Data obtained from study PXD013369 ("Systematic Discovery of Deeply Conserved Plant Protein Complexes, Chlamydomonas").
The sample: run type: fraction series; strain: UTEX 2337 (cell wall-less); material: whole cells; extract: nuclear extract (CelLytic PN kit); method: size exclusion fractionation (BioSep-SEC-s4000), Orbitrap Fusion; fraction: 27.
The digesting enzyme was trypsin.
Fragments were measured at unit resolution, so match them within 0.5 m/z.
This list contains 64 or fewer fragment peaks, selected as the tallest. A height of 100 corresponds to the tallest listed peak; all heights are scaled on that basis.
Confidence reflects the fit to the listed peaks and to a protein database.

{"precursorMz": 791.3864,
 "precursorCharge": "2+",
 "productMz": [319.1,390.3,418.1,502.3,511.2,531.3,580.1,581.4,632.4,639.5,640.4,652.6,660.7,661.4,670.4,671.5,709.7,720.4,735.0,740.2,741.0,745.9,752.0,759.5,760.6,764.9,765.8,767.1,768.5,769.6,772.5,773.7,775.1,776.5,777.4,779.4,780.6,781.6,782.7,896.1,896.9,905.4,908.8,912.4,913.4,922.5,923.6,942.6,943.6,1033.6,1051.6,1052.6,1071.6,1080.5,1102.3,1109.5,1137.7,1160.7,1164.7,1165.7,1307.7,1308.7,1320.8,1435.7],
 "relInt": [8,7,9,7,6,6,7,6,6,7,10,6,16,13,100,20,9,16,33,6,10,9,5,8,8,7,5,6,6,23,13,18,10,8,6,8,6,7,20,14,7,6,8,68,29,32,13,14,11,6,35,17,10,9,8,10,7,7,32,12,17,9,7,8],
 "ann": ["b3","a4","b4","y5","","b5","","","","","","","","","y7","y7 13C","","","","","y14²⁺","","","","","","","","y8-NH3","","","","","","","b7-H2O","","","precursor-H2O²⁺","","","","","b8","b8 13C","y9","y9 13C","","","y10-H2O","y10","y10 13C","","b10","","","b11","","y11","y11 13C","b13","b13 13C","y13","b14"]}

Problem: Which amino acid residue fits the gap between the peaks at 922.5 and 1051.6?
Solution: That is a gap of 129.1, so it matches glutamate (E) (residue mass 129.0).

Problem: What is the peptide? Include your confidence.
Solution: TC[Carbamidomethyl]GVIEHDPAGGIQK, probability 99%

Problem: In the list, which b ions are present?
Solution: b3, b4, b5, b8, b10, b11, b13 and b14.

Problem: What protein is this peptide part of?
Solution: alcohol dehydrogenase (adhE, Q1RS84), residues 162 to 176; number of other genes with the same peptide: 1.

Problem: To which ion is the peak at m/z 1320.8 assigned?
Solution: For m/z 1320.8, the assignment is y13: the last 13 residues (GVIEHDPAGGIQK), charge 1+.